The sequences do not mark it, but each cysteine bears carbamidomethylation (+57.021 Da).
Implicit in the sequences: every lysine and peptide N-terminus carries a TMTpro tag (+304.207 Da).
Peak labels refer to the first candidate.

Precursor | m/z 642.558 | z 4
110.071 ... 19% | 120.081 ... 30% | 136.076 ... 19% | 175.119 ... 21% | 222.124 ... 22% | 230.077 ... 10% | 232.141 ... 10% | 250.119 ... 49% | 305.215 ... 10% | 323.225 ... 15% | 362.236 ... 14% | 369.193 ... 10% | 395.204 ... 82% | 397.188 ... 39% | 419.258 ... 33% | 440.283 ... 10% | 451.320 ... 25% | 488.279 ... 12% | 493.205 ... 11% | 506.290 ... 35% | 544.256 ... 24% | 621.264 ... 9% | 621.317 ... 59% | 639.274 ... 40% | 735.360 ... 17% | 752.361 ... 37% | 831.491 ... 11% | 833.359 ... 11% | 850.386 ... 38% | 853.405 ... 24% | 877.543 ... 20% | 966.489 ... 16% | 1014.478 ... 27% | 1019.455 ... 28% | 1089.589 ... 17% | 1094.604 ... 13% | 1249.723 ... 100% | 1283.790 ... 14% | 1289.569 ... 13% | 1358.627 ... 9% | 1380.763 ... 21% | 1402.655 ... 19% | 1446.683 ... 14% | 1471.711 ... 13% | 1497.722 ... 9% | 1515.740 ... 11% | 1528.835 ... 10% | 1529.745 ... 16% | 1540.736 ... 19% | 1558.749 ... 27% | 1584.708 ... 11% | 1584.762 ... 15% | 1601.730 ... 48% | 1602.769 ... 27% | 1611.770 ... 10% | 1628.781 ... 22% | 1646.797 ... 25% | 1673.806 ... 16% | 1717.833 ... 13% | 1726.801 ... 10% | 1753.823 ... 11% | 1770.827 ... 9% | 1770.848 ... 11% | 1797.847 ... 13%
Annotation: y_1+ +R 175.12; y_2+ +G 232.14; y_3+ +Y 395.20; y_5+ +ED 639.27; y_6+ +L 752.36; y_7+ +T 853.41; y_8+ +L 966.49; y_12+ 1446.68; y_14+ +SL 1646.80; y_15+ +A 1717.83; b_1+ +G 362.24; b_2+ +G 419.26; b_3+ +S 506.29; b_4+ +D 621.32; b_5+ +N 735.36; b_6+ +D 850.39; b_13+ 1601.73; y_4-NH3+ 493.21; y_5-H2O+ 621.26; y_14-H2O+ 1628.78; b_3-H2O+ 488.28; b_6-NH3+ 833.36; b_13-NH3+ 1584.71; b_15-H2O+ 1797.85; internal DN 230.08; Imm-Y 136.08; cleaved tag 305.22
Interpretation: GGSDNDASLIITDLTLEDYGR, carrying a calcium ion in place of two protons (+37.947 Da) at an undetermined site
Conf.: very likely, 90%
Close rivals: none
Organism: Rattus norvegicus
Observed mass: 2566.203 Da

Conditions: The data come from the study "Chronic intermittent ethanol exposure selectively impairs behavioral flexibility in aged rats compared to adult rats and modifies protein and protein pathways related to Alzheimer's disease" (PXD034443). Taxonomy: Rattus norvegicus. The sample: material: hippocampus; time: young adult (8 weeks old at start); tmt mix: ethanol gavage and water gavage rats; fraction: 14. The proteins underwent trypsin digestion. The instrument used was Q Exactive HF.